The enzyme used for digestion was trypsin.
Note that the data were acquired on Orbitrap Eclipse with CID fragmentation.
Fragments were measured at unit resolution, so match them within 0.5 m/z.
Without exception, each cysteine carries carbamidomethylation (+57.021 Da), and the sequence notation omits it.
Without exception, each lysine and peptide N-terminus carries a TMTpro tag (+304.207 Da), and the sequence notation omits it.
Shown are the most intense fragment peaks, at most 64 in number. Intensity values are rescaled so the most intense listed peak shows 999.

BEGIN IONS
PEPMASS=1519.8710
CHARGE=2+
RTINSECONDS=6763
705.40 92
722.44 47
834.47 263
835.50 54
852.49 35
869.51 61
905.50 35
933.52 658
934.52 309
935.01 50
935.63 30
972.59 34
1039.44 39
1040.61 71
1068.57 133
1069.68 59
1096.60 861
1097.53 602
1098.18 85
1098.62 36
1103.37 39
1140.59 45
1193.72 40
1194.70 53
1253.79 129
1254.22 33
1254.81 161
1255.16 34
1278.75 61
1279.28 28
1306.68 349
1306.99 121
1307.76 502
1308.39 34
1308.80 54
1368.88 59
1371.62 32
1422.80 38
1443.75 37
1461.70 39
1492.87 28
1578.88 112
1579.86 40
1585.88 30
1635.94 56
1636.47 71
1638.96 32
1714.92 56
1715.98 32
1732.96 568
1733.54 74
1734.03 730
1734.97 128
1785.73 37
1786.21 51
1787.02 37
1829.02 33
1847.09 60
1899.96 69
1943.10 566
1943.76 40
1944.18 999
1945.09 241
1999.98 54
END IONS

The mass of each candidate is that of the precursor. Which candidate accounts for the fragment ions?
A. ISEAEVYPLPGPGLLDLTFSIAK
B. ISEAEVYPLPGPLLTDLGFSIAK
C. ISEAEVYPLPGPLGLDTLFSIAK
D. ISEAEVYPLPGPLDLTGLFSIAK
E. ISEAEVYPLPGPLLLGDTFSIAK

Answer: D

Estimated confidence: 0.99
Explained peaks:
- b7, 1096.60
- b6, 933.52
- b7+i, 1097.53
- y14, 1732.96
- y16, 1943.10
- b9, 1306.68
- b6+i, 934.52
- b5, 834.47
- a7, 1068.57
- y9, 1253.79
- y12, 1578.88
- b4, 705.40
- a9, 1278.75
- y5, 869.51
- y10, 1368.88
- y14-H2O, 1714.92
- y13, 1635.94
- b16, 1999.98
- b5+i, 835.50
- y4, 722.44
- y8, 1140.59
- y12+i, 1579.86
- b8, 1193.72
- y18²⁺, 1103.37
- b11-NH3, 1443.75
- y5-NH3, 852.49
- a6, 905.50
- y15-NH3, 1829.02